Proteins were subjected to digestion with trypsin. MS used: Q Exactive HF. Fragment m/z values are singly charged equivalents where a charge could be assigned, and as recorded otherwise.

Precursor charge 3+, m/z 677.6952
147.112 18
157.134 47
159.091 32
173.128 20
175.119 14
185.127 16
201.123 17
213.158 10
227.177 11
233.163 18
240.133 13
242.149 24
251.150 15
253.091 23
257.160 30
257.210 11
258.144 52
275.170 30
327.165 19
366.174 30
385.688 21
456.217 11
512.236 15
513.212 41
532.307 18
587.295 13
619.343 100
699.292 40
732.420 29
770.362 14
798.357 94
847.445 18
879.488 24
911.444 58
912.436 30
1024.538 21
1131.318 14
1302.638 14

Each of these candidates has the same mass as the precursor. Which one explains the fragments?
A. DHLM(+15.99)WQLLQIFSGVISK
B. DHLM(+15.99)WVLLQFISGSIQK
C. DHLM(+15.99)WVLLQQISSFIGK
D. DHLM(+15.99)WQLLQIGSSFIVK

Answer: B (DHLM(+15.99)WVLLQFISGSIQK).

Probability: 99%
Explained peaks: 147.11 = y1 +K | 275.17 = y2 +Q | 532.31 = y5 +GSI | 619.34 = y6 +S | 732.42 = y7 +I | 879.49 = y8 +F | 253.09 = b2 +DH | 366.17 = b3 +L | 513.21 = b4 +M(+15.99) | 699.29 = b5 +W | 798.36 = b6 +V | 911.44 = b7 +L | 456.22 = b7^2 | 1024.54 = b8 +L | 257.16 = y2-18 | 258.14 = y2-17 | 847.45 = b7-64 | 770.36 = a6 | 173.13 = internal IS-28 | 201.12 = internal IS | 213.16 = internal VL | 242.15 = internal LQ | 251.15 = internal HL | 159.09 = Imm-W